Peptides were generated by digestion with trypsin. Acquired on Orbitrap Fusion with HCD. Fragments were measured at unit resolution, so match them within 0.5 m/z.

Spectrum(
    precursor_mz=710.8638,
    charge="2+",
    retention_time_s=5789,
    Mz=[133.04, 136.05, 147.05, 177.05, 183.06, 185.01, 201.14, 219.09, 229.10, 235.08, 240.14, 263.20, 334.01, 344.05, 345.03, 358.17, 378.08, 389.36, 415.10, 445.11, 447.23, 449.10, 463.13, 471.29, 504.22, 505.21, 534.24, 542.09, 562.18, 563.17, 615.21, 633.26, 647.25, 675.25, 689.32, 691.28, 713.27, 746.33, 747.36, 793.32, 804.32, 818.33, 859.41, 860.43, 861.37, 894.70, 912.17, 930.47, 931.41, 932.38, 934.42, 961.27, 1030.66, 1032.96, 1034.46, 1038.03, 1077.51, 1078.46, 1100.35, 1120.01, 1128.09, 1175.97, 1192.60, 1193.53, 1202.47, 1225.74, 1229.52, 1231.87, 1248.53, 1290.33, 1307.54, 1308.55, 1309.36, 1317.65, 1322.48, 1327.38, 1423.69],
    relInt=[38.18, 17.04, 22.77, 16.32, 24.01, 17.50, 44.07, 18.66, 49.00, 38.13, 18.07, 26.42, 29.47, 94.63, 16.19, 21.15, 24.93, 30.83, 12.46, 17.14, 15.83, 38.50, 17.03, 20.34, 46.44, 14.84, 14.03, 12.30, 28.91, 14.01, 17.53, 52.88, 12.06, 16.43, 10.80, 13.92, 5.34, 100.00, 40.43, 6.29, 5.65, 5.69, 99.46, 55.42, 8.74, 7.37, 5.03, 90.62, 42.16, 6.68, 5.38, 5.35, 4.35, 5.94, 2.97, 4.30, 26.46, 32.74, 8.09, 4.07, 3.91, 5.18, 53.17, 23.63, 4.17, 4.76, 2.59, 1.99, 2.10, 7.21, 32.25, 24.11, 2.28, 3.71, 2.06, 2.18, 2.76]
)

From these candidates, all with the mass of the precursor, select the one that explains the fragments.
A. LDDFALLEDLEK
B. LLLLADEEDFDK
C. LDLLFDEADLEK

A, LDDFALLEDLEK.

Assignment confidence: 0.99
Peaks accounted for:
ion	m/z
y6	746.33
y7	859.41
b3	344.05
y8	930.47
y7 iso1	860.43
y10	1192.60
y5	633.26
b2	229.10
y4	504.22
a2	201.14
y8 iso1	931.41
y6 iso1	747.36
y11	1307.54
y3	389.36
b5	562.18
y9	1077.51
y11 iso1	1308.55
y10 iso1	1193.53
y1	147.05
y5-H2O	615.21
a4	463.13
b6	675.25
y4 iso1	505.21
a5	534.24
b5 iso1	563.17
a6	647.25